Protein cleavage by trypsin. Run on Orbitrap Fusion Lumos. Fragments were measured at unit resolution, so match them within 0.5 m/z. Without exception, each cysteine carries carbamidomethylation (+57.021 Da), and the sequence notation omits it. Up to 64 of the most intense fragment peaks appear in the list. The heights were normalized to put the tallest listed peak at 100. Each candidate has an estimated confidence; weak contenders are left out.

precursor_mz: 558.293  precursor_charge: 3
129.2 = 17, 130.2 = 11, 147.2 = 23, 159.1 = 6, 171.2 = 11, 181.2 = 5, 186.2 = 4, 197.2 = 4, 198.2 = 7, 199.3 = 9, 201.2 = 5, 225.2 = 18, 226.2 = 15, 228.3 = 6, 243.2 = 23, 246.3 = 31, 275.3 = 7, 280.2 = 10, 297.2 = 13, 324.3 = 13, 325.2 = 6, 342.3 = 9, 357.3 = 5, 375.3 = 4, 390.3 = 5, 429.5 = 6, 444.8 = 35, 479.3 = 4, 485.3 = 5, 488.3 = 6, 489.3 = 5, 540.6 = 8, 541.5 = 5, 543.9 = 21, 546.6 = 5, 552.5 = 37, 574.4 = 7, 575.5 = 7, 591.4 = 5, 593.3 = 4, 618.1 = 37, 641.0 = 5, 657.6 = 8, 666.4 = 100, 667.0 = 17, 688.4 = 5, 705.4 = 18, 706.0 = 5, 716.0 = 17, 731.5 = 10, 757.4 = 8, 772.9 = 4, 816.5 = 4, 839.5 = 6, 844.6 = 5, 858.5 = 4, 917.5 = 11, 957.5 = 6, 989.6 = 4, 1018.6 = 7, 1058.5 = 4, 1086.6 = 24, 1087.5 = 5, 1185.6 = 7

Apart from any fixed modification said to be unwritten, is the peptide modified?
Nope.

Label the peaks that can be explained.
147.2 → y1+
246.3 → y2+
375.3 → y3+
844.6 → y8+
574.4 → y10++
618.1 → y11++
666.4 → y12++
444.8 → y12+++
716.0 → y13++
772.9 → y14++
243.2 → b2+
342.3 → b3+
129.2 → y1-H2O+
228.3 → y2-H2O+
357.3 → y3-H2O+
225.2 → b2-H2O+
324.3 → b3-H2O+
705.4 → b13-H2O++
552.5 → p-H2O+++

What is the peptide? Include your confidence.
QNVPSFRPGDTVEVK
Certainty: near certain

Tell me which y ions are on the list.
y1, y2, y3, y8, y10, y11, y12, y13 and y14.